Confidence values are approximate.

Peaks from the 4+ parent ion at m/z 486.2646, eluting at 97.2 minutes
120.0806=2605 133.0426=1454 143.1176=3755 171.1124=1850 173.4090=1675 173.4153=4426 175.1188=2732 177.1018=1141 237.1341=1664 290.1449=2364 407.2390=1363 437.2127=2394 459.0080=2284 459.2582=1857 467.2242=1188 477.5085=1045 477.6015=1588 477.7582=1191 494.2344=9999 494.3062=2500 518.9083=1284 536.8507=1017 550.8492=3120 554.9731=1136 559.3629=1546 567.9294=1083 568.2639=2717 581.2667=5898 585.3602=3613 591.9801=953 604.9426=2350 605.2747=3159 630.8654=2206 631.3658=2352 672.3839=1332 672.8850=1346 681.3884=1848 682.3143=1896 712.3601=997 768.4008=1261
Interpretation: AVVHLLRPTLC(+57.02)TSGFDR
Assignment confidence: confident
Other contenders: n/a
Theoretical neutral mass: 1941.0255 Da; Bonds covered: 10 of 16; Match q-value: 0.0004; Protein: Calcineurin-binding protein cabin-1 (CABIN1, Q9Y6J0)
Fragment ions:
120.0806=2605 [immonium F] 133.0426=1454 [immonium C(cam)] 143.1176=3755 [a2] 171.1124=1850 [b2] 173.4090=1675 [unknown] 173.4153=4426 [unknown] 175.1188=2732 [y1] 177.1018=1141 [unknown] 237.1341=1664 [int(VH)] 290.1449=2364 [y2] 407.2390=1363 [b4] 437.2127=2394 [y3] 459.0080=2284 [unknown] 459.2582=1857 [unknown] 467.2242=1188 [unknown] 477.5085=1045 [unknown] 477.6015=1588 [unknown] 477.7582=1191 [unknown] 494.2344=9999 [y4] 494.3062=2500 [b9^2] 518.9083=1284 [unknown] 536.8507=1017 [unknown] 550.8492=3120 [b10^2] 554.9731=1136 [unknown] 559.3629=1546 [unknown] 567.9294=1083 [unknown] 568.2639=2717 [y10-H2O^2] 581.2667=5898 [y5] 585.3602=3613 [unknown] 591.9801=953 [unknown] 604.9426=2350 [unknown] 605.2747=3159 [unknown] 630.8654=2206 [b11^2] 631.3658=2352 [b11^2 13C] 672.3839=1332 [b12-H2O^2] 672.8850=1346 [b12-H2O^2 13C] 681.3884=1848 [b12^2] 682.3143=1896 [y6] 712.3601=997 [unknown] 768.4008=1261 [y13^2]

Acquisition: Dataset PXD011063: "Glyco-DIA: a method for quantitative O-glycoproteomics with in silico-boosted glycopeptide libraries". The specimen is from Homo sapiens. Method development for quantitative O-glycoproteomics using data-independent acquisition with a spectral library of core1 O-glycopeptides built from cell lines and human serum. Experimental condition: material: cells; extract: tryptic digest, VVA lectin enrichment (Tn glycopeptides). Protease used: trypsin. The measurements used Orbitrap Fusion as the mass spectrometer and HCD for fragmentation.